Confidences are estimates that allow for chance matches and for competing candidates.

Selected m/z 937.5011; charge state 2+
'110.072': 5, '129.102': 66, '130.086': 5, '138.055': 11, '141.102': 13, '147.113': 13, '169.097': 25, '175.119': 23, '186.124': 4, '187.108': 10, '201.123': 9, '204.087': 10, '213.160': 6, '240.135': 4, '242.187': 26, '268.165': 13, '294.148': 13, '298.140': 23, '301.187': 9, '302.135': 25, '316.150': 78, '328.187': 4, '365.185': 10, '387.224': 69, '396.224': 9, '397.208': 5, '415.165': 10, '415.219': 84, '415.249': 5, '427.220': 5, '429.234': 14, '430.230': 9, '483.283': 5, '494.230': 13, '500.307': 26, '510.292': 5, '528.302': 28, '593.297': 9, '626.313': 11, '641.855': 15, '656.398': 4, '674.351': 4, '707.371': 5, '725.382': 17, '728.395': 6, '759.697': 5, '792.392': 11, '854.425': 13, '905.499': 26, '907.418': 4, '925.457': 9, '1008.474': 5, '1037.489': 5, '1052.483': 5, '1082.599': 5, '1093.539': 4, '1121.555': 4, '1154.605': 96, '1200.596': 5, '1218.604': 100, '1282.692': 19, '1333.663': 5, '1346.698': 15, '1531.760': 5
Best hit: LSDVLKPLTDAQVEAM(+15.99)K
Probability correct: 0.99
Modified residues: oxidation on M16
Molecular formula: C81H140N20O28S
Calculated mass: 1872.9867 Da
Mass error: +0.5 ppm
Intensity explained: 77%
Cleavages seen: 14 of 16
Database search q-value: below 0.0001
Organism: Homo sapiens
Residues the ladder does not order: L1-S2, A11-Q12
Annotation:
'110.072': 5 [n/a], '129.102': 66 [y1-H2O], '130.086': 5 [y1-NH3], '138.055': 11 [n/a], '141.102': 13 [n/a], '147.113': 13 [y1], '169.097': 25 [n/a], '175.119': 23 [n/a], '186.124': 4 [n/a], '187.108': 10 [n/a], '201.123': 9 [b2], '204.087': 10 [n/a], '213.160': 6 [internal VL], '240.135': 4 [n/a], '242.187': 26 [internal LK], '268.165': 13 [n/a], '294.148': 13 [y2], '298.140': 23 [b3-H2O], '301.187': 9 [y3-CH4SO], '302.135': 25 [internal SDV], '316.150': 78 [b3], '328.187': 4 [internal DVL], '365.185': 10 [y3], '387.224': 69 [a4], '396.224': 9 [n/a], '397.208': 5 [b4-H2O], '415.165': 10 [n/a], '415.219': 84 [b4], '415.249': 5 [n/a], '427.220': 5 [internal PLTD], '429.234': 14 [n/a], '430.230': 9 [y4-CH4SO], '483.283': 5 [n/a], '494.230': 13 [y4], '500.307': 26 [a5], '510.292': 5 [b5-H2O], '528.302': 28 [b5], '593.297': 9 [y5], '626.313': 11 [internal PLTDAQ], '641.855': 15 [n/a], '656.398': 4 [b6], '674.351': 4 [n/a], '707.371': 5 [n/a], '725.382': 17 [n/a], '728.395': 6 [y7-CH4SO], '759.697': 5 [n/a], '792.392': 11 [y7], '854.425': 13 [n/a], '905.499': 26 [precursor-CH4SO++], '907.418': 4 [y8], '925.457': 9 [n/a], '1008.474': 5 [y9], '1037.489': 5 [n/a], '1052.483': 5 [n/a], '1082.599': 5 [n/a], '1093.539': 4 [n/a], '1121.555': 4 [y10], '1154.605': 96 [y11-CH4SO], '1200.596': 5 [y11-H2O], '1218.604': 100 [y11], '1282.692': 19 [y12-CH4SO], '1333.663': 5 [n/a], '1346.698': 15 [y12], '1531.760': 5 [n/a]

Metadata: Sample details: material: SDS-PAGE gel band of immunoprecipitate; treatment: immunoprecipitation with monoclonal antibody; extract: antibody pull-down, in-gel digest. The peptides come from proteins digested with trypsin. Peptides were fragmented with HCD.